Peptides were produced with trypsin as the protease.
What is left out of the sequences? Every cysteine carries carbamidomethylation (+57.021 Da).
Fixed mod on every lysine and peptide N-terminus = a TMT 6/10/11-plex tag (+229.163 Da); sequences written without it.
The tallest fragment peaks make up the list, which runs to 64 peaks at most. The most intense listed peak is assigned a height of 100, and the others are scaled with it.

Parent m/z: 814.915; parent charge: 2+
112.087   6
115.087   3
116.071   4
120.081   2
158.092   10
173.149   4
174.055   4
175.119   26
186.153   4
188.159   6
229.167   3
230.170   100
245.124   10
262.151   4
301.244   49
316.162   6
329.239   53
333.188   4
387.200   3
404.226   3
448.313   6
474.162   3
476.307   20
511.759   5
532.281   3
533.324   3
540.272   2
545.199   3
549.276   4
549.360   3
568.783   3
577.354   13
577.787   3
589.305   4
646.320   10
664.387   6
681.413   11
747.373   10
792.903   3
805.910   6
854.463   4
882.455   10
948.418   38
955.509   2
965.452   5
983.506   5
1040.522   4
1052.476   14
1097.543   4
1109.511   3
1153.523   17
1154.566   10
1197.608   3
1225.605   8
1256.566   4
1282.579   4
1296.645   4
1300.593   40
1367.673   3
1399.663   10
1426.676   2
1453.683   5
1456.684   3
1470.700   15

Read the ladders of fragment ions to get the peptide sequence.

Precursor m/z = 814.915, charge = 2+, neutral mass = 1627.815 Da.

The y series goes from the C-terminus, and its starting value is water plus a proton (19.018):
y1 175.119: +156.101 = R
y2 262.151: +87.032 = S
y3 333.188: +71.037 = A
y4 404.226: +71.038 = A
y 532.281: +128.055 = a gap consistent with Q, or A + G
y 589.305: +57.024 = G
y 747.373: +158.068 = a gap consistent with A + S, or G + T
y 965.452: +218.079 = a gap consistent with A + M(+15.99), or M + S
y 1052.476: +87.024 = S
y 1153.523: +101.047 = T
y 1300.593: +147.070 = F
From the last y ion up to MH+: 328.23 = V with the terminal +229.16

b series, read from the N-terminus, starting from a proton (1.007):
b1 329.239: +328.232 = V with the terminal +229.16
b2 476.307: +147.068 = F
b3 577.354: +101.047 = T
b4 664.387: +87.033 = S
b 882.455: +218.068 = a gap consistent with A + M(+15.99), or M + S
b 983.506: +101.051 = T
b 1040.522: +57.016 = G
b 1097.543: +57.021 = G
b 1154.566: +57.023 = G
b 1225.605: +71.039 = A
b 1296.645: +71.040 = A
b 1367.673: +71.028 = A
Spacing between the final b ion and MH+ minus water: 243.14 = a gap consistent with R + S

Putting the steps together: VFTS[218.068 Da]TGGGAAASR. This is not a full sequence.

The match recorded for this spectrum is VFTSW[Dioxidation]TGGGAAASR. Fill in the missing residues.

W[Dioxidation] weighs 218.069, for the gap of 218.068.
The peptide's calculated mass is 1627.816 Da.

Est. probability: 0.90
Peak identities:
230.170 tag ion
329.239 b1
301.244 a1
1300.593 y13
948.418 y10-NH3
175.119 y1
476.307 b2
1153.523 y12
1052.476 y11
577.354 b3
1154.566 b9
158.092 y1-NH3
747.373 y9
882.455 b5
245.124 y2-NH3
1225.605 b10
805.910 prec-H2O 2+
664.387 b4
448.313 a2
316.162 y3-NH3
112.087 R-NH3 immonium
965.452 y10
983.506 b6
333.188 y3
262.151 y2
1097.543 b8
854.463 a5
1040.522 b7
1296.645 b11
1282.579 y13-H2O
589.305 y7
404.226 y4
549.360 a3
532.281 y6
1197.608 a10
1367.673 b12
387.200 y4-NH3
120.081 F immonium
955.509 a6